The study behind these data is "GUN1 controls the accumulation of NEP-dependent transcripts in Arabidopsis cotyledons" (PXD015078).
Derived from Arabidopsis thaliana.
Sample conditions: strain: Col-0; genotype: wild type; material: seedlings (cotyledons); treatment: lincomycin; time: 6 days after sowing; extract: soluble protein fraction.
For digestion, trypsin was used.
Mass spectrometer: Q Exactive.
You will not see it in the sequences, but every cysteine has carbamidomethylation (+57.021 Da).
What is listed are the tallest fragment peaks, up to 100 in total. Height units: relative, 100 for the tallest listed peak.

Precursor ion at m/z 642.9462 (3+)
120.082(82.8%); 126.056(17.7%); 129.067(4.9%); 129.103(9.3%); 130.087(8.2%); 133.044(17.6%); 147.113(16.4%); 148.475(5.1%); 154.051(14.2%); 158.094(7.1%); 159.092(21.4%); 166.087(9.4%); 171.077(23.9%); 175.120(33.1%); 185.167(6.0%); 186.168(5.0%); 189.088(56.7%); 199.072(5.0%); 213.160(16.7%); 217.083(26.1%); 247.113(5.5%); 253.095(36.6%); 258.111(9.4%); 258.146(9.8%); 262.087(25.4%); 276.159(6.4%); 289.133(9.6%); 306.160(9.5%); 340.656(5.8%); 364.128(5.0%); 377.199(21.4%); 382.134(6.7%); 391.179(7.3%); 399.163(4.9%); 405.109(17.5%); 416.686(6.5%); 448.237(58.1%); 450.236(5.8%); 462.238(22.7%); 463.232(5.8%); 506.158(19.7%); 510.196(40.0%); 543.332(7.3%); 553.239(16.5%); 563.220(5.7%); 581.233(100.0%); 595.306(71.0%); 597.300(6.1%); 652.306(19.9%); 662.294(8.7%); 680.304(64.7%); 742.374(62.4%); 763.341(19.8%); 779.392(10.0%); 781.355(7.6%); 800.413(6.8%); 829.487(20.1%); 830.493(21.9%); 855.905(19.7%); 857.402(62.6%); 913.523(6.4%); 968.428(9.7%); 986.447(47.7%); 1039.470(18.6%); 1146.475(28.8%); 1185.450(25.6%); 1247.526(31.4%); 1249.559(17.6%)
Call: HDEQAVTCEDFFAAMR 0.99
PTMs: only the fixed ones
Backbone bonds with an ion: 14 of 15
Observed mass: 1925.817 Da
Labelled peaks: 581.233 (b5+) | 120.082 (immonium F) | 595.306 (y5+) | 680.304 (b6+) | 857.402 (y7+) | 742.374 (y6+) | 448.237 (y4+) | 986.447 (y8+) | 510.196 (b4+) | 253.095 (b2+) | 175.120 (y1+) | 1247.526 (y10+) | 1146.475 (y9+) | 1185.450 (b10+) | 262.087 (internal-TC) | 377.199 (y3+) | 652.306 (a6+) | 763.341 (b7-H2O+) | 506.158 (internal-TCED) | 133.044 (immonium C(cam)) | 405.109 (internal-CED) | 553.239 (a5+) | 968.428 (y8-H2O+) | 289.133 (y2-NH3+) | 306.160 (y2+) | 258.111 (internal-EQ) | 662.294 (b6-H2O+) | 781.355 (b7+) | 391.179 (b7++) | 158.094 (y1-NH3+) | 382.134 (b3+) | 340.656 (b6++) | 563.220 (b5-H2O+) | 364.128 (b3-H2O+)